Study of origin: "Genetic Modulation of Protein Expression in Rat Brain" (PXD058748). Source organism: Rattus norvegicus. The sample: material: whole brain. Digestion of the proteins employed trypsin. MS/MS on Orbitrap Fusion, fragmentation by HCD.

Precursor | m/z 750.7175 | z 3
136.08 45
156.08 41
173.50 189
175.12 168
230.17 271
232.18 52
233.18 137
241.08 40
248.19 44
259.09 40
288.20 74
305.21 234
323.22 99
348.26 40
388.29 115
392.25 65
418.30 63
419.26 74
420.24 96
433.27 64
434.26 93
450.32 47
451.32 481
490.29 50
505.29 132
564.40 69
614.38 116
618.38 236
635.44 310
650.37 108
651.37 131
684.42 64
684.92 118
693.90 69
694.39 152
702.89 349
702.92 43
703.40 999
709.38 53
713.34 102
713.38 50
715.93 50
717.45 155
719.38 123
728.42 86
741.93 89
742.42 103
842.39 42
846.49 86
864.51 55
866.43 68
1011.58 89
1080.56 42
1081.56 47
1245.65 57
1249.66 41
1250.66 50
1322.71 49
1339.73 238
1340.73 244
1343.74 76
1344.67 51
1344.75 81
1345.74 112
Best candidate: [TMTpro]-EAIVESDSEEENYK[TMTpro] (prob. 0.90)
Elemental formula: C84[13C]14H154N18[15N]4O37; Calculated monoisotopic mass: 2249.1196 Da; Precursor error: +4.9 ppm; Share of listed intensity explained: 21%; Cleavages seen: 8 of 13; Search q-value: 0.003
Assigned peaks:
136.08 45 imm. Y
156.08 41 unknown
173.50 189 unknown
175.12 168 unknown
230.17 271 unknown
232.18 52 unknown
233.18 137 unknown
241.08 40 unknown
248.19 44 unknown
259.09 40 unknown
288.20 74 unknown
305.21 234 tag ion
323.22 99 unknown
348.26 40 unknown
388.29 115 unknown
392.25 65 unknown
418.30 63 unknown
419.26 74 unknown
420.24 96 unknown
433.27 64 unknown
434.26 93 b1
450.32 47 unknown
451.32 481 y1
490.29 50 unknown
505.29 132 b2
564.40 69 unknown
614.38 116 y2
618.38 236 b3
635.44 310 unknown
650.37 108 unknown
651.37 131 unknown
684.42 64 unknown
684.92 118 unknown
693.90 69 unknown
694.39 152 unknown
702.89 349 unknown
702.92 43 unknown
703.40 999 unknown
709.38 53 unknown
713.34 102 unknown
713.38 50 unknown
715.93 50 unknown
717.45 155 b4
719.38 123 unknown
728.42 86 y3
741.93 89 unknown
742.42 103 unknown
842.39 42 unknown
846.49 86 b5
864.51 55 unknown
866.43 68 unknown
1011.58 89 unknown
1080.56 42 unknown
1081.56 47 unknown
1245.65 57 unknown
1249.66 41 unknown
1250.66 50 unknown
1322.71 49 unknown
1339.73 238 unknown
1340.73 244 unknown
1343.74 76 unknown
1344.67 51 unknown
1344.75 81 unknown
1345.74 112 unknown